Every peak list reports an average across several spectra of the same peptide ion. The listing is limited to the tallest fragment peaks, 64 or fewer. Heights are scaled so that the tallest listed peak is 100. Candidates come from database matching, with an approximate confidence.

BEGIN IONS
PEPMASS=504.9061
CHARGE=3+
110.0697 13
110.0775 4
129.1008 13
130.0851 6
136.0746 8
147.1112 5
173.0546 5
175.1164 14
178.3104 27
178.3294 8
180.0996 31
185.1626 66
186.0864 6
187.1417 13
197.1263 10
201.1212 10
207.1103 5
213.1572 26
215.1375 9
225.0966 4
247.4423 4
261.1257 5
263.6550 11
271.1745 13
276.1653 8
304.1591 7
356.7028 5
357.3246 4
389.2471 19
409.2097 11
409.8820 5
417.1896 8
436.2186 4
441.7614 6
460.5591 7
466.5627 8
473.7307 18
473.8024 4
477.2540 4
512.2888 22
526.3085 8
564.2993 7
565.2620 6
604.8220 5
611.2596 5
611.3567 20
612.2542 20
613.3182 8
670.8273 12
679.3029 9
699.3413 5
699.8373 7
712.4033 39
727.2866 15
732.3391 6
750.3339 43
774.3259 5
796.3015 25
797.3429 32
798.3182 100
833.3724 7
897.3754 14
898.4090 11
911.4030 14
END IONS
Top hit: DGDERPETSHLTR
Reliability: fairly confident, 90%
Modifications: none
Backbone bonds with an ion: 7 of 12
Interpreted peaks: 389.2471 [y3], 175.1164 [y1], 110.0697 [immonium H], 670.8273 [y11^2], 409.2097 [y10^3], 263.6550 [y4^2], 276.1653 [y2], 466.5627 [y12^3], 526.3085 [y4], 699.8373 [y12^2 iso1], 699.3413 [y12^2], 173.0546 [b2]

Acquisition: The sample is from Escherichia coli. Fragmentation type: HCD.